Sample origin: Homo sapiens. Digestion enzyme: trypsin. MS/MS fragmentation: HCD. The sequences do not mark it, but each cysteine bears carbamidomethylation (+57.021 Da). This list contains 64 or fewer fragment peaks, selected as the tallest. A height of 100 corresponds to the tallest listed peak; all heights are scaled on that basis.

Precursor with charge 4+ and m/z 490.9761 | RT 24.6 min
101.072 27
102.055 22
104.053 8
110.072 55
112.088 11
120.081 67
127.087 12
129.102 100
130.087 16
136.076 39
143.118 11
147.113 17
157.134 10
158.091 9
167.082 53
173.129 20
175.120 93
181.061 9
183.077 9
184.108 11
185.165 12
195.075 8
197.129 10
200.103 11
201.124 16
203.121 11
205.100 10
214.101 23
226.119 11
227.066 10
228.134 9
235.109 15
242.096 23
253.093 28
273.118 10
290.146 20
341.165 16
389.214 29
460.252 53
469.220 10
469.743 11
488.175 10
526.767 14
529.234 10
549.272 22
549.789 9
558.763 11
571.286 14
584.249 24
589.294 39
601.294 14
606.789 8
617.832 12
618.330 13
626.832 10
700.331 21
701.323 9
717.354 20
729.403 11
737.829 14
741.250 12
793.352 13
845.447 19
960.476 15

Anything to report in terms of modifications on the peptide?
The answer is no.

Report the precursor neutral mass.
Evaluating 4 × (m/z − 1.00728) gives 1959.875 Da.

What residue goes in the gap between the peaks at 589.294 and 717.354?
Observed 128.060, residue mass 128.059, matched to glutamine (Q).

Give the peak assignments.
- y1+, 175.12
- y2+, 290.15
- y3+, 389.21
- y4+, 460.25
- y5+, 589.29
- y6+, 717.35
- y7+, 845.45
- y8+, 960.48
- y9++, 549.27
- y10++, 606.79
- y12++, 737.83
- y1-NH3+, 158.09
- y2-NH3+, 273.12
- y5-H2O+, 571.29
- y6-NH3+, 700.33
- y13-NH3++, 793.35
- b2-H2O+, 242.10
- b3-H2O+, 341.17
- b4-H2O+, 469.22
- b5-H2O+, 584.25
- a1+, 101.07
- internal VQ, 228.13
- internal DH, 253.09
- Imm-E, 102.06
- Imm-M, 104.05
- Imm-H, 110.07
- Imm-R-NH3, 112.09
- Imm-F, 120.08

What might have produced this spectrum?
QMVQDFDHDKQEAVDR
Confidence: 99%

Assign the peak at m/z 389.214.
The ion y3+ accounts for m/z 389.214: the last 3 residues (VDR), charge 1+.

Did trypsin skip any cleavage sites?
Total missed: 1 (after K10).